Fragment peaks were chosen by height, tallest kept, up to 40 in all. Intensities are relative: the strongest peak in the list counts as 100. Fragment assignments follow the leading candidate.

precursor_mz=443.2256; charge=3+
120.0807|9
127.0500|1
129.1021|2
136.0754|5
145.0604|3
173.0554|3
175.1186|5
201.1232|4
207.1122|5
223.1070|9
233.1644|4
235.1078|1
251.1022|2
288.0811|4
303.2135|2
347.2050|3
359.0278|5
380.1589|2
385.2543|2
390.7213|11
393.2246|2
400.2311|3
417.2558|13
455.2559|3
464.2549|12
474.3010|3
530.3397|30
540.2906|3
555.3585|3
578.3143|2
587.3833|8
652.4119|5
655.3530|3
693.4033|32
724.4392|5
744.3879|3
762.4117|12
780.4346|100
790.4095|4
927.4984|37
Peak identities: y1 +R 175.1186 | y2 +K 303.2135 | y3 +N 417.2558 | y4 +I 530.3397 | y5 +Y 693.4033 | y5++ 347.2050 | y6 +S 780.4346 | y6++ 390.7213 | y7 +F 927.4984 | y7++ 464.2549 | y9++ +DL 578.3143 | b2 +DG 173.0554 | b3 +D 288.0811 | y3-NH3 400.2311 | a2 145.0604 | int. FS-CO 207.1122 | int. SY-CO 223.1070 | int. FS 235.1078 | int. SY 251.1022 | imm F 120.0807 | imm Y 136.0754
Interpretation: DGDLFSYINKR
Assignment confidence: 0.99
Monoisotopic mass: 1326.6568 Da | Matched intensity: 80% | Source protein: Protein kinase domain-containing protein (PPAR00522_LOCUS1216, A0A7S0Y9W3) | Observed mass: 1326.655 Da | Residues whose order the peaks leave open: D1-G2

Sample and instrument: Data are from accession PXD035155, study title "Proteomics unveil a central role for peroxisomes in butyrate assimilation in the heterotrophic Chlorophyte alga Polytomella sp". The sample derives from Polytomella sp. SAG 198.80. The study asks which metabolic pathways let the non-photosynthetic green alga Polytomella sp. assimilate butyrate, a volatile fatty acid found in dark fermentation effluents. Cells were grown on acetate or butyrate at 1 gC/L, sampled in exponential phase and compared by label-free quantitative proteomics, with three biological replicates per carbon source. Sample conditions: strain: SAG 198.80; material: cells; medium: HBP medium with butyrate (1 gC/L); time: exponential growth phase. Proteins were proteolysed with trypsin. Note that the instrument was Q Exactive HF.